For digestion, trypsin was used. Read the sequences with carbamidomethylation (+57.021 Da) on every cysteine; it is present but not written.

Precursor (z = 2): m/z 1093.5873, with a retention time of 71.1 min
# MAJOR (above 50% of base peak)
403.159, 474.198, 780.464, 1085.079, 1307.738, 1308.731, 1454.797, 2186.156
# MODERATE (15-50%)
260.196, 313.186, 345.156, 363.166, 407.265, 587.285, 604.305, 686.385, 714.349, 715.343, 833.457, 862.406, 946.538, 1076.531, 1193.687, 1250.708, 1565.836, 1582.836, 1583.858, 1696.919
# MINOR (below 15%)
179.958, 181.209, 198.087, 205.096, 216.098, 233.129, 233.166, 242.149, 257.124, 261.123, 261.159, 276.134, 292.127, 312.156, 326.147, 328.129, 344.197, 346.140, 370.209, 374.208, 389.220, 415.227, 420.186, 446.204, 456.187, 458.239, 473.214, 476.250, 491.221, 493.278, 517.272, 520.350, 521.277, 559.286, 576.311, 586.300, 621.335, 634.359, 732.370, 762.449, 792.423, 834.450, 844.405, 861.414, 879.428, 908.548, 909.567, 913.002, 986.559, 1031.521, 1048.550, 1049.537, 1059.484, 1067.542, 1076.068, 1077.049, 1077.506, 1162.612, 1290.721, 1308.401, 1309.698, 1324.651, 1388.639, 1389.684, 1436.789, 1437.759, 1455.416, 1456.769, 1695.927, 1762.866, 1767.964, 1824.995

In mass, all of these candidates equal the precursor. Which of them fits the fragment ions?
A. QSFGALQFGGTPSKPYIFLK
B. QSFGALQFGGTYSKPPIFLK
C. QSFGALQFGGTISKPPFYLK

Candidate A.

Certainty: 99%
Assigned peaks:
198.087: b2-H2O
205.096: internal FG
216.098: b2
233.129: internal PY-CO
233.166: internal IF-CO
242.149: internal LQ
260.196: y2
261.123: internal PY
261.159: internal IF
276.134: internal QF
292.127: internal SFG
313.186: internal ALQ
345.156: b3-H2O
346.140: b3-NH3
363.166: b3
370.209: internal GALQ
374.208: internal PYI
389.220: internal LQF
403.159: b4-NH3
407.265: y3
420.186: b4
473.214: b5-H2O
474.198: b5-NH3
476.250: internal SKPY
491.221: b5
520.350: y4
521.277: internal PYIF
576.311: a6
586.300: b6-H2O
587.285: b6-NH3
604.305: b6
634.359: internal PYIFL
686.385: internal PSKPYI
714.349: b7-H2O
715.343: b7-NH3
732.370: b7
780.464: y6
861.414: b8-H2O
862.406: b8-NH3
879.428: b8
908.548: y7
1076.531: b11-H2O
1077.506: b11-NH3
1085.079: prec-NH3++
1193.687: y10
1250.708: y11
1290.721: y12-NH3
1307.738: y12
1389.684: b14-NH3
1436.789: y13-H2O
1437.759: y13-NH3
1454.797: y13
1565.836: y14-NH3
1582.836: y14
1695.927: y15
1762.866: b17-NH3
2186.156: prec